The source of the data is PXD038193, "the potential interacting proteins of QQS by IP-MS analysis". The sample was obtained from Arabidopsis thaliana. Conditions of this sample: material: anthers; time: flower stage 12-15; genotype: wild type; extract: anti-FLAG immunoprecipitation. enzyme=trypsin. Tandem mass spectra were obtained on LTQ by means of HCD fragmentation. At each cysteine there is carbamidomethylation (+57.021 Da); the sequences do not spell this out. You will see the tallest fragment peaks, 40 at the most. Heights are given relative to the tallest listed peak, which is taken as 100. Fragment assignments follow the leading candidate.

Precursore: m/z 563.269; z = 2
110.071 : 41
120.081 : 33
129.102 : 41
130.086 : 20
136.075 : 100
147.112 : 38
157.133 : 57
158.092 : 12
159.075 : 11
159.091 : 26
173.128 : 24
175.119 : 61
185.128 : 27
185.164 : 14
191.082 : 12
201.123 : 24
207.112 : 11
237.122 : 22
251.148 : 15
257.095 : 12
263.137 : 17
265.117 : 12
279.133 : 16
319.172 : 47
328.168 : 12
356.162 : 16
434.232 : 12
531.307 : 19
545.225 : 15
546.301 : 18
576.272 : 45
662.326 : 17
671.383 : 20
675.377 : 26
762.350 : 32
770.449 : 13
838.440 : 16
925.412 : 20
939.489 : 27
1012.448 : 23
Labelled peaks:
175.119	y1
576.272	y5
762.350	y6
925.412	y7
1012.448	y8
201.123	b2
158.092	y1-NH3
173.128	a2
136.075	immonium Y
159.091	immonium W
Candidate: ISYWSQADR (high, 99%)
Modifications: none
Monoisotopic mass: 1124.5251 Da
Bonds covered: 5 of 8
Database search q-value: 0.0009
Precursor neutral mass: 1124.523 Da